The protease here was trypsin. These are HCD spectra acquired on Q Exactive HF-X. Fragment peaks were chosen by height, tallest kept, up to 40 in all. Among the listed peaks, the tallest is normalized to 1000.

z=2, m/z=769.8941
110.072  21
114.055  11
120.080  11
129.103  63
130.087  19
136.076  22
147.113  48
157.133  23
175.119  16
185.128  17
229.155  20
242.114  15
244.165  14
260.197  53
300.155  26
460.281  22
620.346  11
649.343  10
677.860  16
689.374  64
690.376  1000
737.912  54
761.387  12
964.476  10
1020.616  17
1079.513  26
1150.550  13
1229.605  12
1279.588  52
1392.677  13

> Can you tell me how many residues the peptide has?
Its length is 14 residues.

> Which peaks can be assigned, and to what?
147.11 is y1 +K, 260.20 is y2 +L, 460.28 is y4 +AE, 649.34 is y12(2+), 114.06 is b1 +[Acetyl]-A, 242.11 is b2 +Q, 1079.51 is b10, 1150.55 is b11 +A, 1279.59 is b12 +E, 1392.68 is b13 +L, 129.10 is y1-H2O, 130.09 is y1-NH3, 761.39 is prec-NH3(2+)

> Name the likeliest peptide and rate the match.
[Acetyl]-AQPGRSPEVDAELK [0.99]

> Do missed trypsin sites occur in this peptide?
Yes, 1: after R5.

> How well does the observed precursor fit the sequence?
The calculated value is m/z 769.8941, and the resulting error is 0.0 ppm.

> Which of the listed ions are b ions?
b1, b2, b10, b11, b12 and b13.